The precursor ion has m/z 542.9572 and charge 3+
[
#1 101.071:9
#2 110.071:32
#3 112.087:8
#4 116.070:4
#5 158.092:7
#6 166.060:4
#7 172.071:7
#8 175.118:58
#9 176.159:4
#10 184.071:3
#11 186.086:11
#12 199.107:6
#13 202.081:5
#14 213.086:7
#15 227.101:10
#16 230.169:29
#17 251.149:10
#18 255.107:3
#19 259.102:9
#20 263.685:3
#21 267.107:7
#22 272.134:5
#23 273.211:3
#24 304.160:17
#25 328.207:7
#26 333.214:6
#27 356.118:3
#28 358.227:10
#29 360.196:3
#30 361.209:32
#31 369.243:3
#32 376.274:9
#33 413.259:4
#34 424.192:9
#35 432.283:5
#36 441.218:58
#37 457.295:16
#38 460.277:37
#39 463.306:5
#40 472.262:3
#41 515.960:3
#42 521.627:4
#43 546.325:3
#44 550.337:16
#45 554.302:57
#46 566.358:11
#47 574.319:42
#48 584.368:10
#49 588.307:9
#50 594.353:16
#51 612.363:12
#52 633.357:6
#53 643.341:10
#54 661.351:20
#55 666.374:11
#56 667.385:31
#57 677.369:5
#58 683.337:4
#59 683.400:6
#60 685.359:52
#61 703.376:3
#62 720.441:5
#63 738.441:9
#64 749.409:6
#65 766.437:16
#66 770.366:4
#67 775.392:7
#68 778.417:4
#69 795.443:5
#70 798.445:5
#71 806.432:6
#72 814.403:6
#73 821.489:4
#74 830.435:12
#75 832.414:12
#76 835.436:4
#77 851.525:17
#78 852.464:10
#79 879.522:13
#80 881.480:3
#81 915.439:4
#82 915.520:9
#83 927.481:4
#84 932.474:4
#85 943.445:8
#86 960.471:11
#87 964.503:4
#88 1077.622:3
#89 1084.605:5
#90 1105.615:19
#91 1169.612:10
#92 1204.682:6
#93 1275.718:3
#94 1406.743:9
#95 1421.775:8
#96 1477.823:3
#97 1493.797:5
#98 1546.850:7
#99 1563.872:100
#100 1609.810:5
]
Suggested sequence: [TMT6plex]-MVNSNGQILHER
P(correct): 99%
Calculated mass: 1625.8511 Da
Error: -0.8 ppm
Bond coverage: 11 of 11
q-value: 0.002
Species: Nematostella vectensis
Stretches of unproven order: none
Peak labels:
  175.118 y1
  304.160 y2
  441.218 y3
  554.302 y4
  667.385 y5
  795.443 y6
  852.464 y7
  361.209 b1
  460.277 b2
  574.319 b3
  661.351 b4
  775.392 b5
  832.414 b6
  960.471 b7
  158.092 y1-NH3
  424.192 y3-NH3
  778.417 y6-NH3
  835.436 y7-NH3
  643.341 b4-H2O
  814.403 b6-H2O
  943.445 b7-NH3
  1169.612 b9-NH3
  333.214 a1
  432.283 a2
  546.325 a3
  633.357 a4
  932.474 a7
  172.071 int NG
  184.071 int NS-H2O
  186.086 int GQ
  202.081 int NS
  251.149 int LH
  259.102 int SNG
  267.107 int HE
  101.071 imm Q
  110.071 imm H
  112.087 imm R-NH3
  230.169 cleaved tag

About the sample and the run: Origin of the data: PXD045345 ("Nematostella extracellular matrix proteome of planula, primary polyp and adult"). The sample is from Nematostella vectensis. Experimental condition: material: decellularized mesoglea (extracellular matrix). The enzyme used for digestion was trypsin. These spectra were measured on Q Exactive.